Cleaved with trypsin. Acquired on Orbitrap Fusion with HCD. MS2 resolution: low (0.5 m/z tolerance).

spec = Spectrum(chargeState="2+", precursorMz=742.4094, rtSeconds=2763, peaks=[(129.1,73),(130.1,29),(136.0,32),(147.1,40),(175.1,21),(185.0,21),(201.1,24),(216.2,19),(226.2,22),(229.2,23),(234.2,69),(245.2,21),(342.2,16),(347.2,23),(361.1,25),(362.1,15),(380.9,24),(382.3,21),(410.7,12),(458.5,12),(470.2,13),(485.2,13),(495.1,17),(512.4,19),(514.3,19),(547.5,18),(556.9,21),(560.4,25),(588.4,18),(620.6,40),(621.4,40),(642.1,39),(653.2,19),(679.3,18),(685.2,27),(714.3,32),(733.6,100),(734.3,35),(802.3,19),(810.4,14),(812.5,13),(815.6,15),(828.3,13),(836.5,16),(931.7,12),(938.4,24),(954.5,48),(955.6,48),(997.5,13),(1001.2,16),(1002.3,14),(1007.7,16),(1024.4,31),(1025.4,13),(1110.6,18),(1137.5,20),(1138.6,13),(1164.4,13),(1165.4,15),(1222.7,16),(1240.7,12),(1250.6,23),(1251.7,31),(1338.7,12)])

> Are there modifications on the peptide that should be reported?
No, there is none to report.

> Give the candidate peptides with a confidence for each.
1. QDERPPLTSLLSK: 99%

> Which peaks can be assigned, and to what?
733.6 → precursor-H2O++
129.1 → y1-H2O
234.2 → y2
955.6 → y9
147.1 → y1
734.3 → precursor-NH3++
1024.4 → b9
347.2 → y3
1250.6 → b11
1137.5 → b10
216.2 → a2 or y2-H2O
547.5 → y5 or y10-H2O++
1222.7 → y11-H2O or a11
836.5 → b7
1025.4 → b9 isotope
1138.6 → b10 isotope
1338.7 → y12-NH3
1240.7 → y11

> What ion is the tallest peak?
The peak at m/z 733.6 belongs to precursor-H2O++, i.e. the whole peptide after loss of water.

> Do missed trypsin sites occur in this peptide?
None.

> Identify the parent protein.
Cytoskeleton-associated protein 5-A (ckap5-a, Q9PT63), residues 1986 to 1998; the same sequence is also encoded elsewhere (other genes: 5).

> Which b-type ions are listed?
b7, b9, b10 and b11.